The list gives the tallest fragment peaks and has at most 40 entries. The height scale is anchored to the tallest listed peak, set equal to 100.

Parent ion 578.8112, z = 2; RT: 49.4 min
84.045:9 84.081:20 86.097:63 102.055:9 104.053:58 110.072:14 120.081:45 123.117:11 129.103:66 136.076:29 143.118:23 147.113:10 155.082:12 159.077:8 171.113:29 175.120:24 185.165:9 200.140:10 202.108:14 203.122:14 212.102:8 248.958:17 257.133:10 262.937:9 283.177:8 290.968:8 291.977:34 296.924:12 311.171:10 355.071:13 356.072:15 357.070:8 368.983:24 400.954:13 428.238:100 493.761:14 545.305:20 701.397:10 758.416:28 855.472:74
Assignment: GIMPGGVSSPVR (0.99)
Mods: none
Molecular formula: C49H85N15O15S
Error: +0.7 ppm
Intensity explained: 52%
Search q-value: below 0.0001
Source protein: glutamate-1-semialdehyde 2,1-aminomutase (GSA, D7G5Q0)
Protein positions: 72-83
Protein's organism: Ectocarpus siliculosus
Precursor neutral mass: 1155.608 Da
Marked peaks:
  175.120 y1
  545.305 y5
  701.397 y7
  758.416 y8
  855.472 y9
  428.238 y9^2
  493.761 y10^2
  171.113 b2
  143.118 a2
  155.082 int. PG
  212.102 int. PGG
  311.171 int. PGGV
  86.097 Imm-L/I
  104.053 Imm-M

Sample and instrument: The sample analysed here came from Ectocarpus siliculosus. Recorded for this sample: strain: Ec32; material: histones from isolated nuclei; extract: acid-extracted histones, SDS-PAGE gel band, protease digest. Cleaved with trypsin. Spectra from Q Exactive HF-X, fragmentation method HCD.